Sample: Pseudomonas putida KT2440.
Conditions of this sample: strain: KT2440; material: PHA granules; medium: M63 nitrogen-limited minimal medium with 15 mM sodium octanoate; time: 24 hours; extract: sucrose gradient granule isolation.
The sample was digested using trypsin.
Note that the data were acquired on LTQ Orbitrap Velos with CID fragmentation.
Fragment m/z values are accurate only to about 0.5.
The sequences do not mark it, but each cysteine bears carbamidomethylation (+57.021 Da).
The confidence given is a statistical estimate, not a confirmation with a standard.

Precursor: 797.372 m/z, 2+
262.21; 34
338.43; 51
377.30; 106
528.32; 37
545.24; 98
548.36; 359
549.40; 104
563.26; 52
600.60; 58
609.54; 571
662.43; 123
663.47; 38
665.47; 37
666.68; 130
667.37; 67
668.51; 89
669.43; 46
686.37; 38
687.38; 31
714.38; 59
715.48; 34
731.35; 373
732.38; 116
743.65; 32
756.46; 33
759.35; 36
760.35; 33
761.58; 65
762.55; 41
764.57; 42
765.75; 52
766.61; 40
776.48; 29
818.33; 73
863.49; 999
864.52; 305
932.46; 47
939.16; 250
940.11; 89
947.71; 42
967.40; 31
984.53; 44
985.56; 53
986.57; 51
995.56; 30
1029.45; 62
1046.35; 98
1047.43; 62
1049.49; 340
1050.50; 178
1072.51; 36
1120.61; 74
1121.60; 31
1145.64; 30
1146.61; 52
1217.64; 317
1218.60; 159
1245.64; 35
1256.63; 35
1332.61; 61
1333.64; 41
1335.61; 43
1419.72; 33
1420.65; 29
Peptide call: FNDPAWSNNPLYR, 0.99
Calculated monoisotopic mass: 1592.7372 Da
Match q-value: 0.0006
From protein: Poly(3-hydroxyalkanoate) polymerase 1 (phaA, Q88D25)
Residues: 79-91
Neutral mass: 1592.729 Da
Order not fixed by the main ion series: F1-N2, P10-L11
Annotated peaks:
262.21; 34 [b2]
338.43; 51 [n/a]
377.30; 106 [b3]
528.32; 37 [b5-NH3]
545.24; 98 [b5]
548.36; 359 [y4]
549.40; 104 [y4 13C]
563.26; 52 [n/a]
600.60; 58 [n/a]
609.54; 571 [y10++]
662.43; 123 [y5]
663.47; 38 [y5 13C]
665.47; 37 [n/a]
666.68; 130 [y11++]
667.37; 67 [n/a]
668.51; 89 [n/a]
669.43; 46 [n/a]
686.37; 38 [n/a]
687.38; 31 [n/a]
714.38; 59 [b6-NH3]
715.48; 34 [b6-NH3 13C]
731.35; 373 [b6]
732.38; 116 [b6 13C]
743.65; 32 [n/a]
756.46; 33 [n/a]
759.35; 36 [y6-NH3]
760.35; 33 [n/a]
761.58; 65 [n/a]
762.55; 41 [n/a]
764.57; 42 [n/a]
765.75; 52 [n/a]
766.61; 40 [n/a]
776.48; 29 [y6]
818.33; 73 [b7]
863.49; 999 [y7]
864.52; 305 [y7 13C]
932.46; 47 [b8]
939.16; 250 [n/a]
940.11; 89 [n/a]
947.71; 42 [n/a]
967.40; 31 [n/a]
984.53; 44 [n/a]
985.56; 53 [n/a]
986.57; 51 [n/a]
995.56; 30 [n/a]
1029.45; 62 [b9-NH3]
1046.35; 98 [b9]
1047.43; 62 [b9 13C]
1049.49; 340 [y8]
1050.50; 178 [y8 13C]
1072.51; 36 [n/a]
1120.61; 74 [y9]
1121.60; 31 [y9 13C]
1145.64; 30 [n/a]
1146.61; 52 [n/a]
1217.64; 317 [y10]
1218.60; 159 [y10 13C]
1245.64; 35 [n/a]
1256.63; 35 [b11]
1332.61; 61 [y11]
1333.64; 41 [y11 13C]
1335.61; 43 [n/a]
1419.72; 33 [b12]
1420.65; 29 [b12 13C]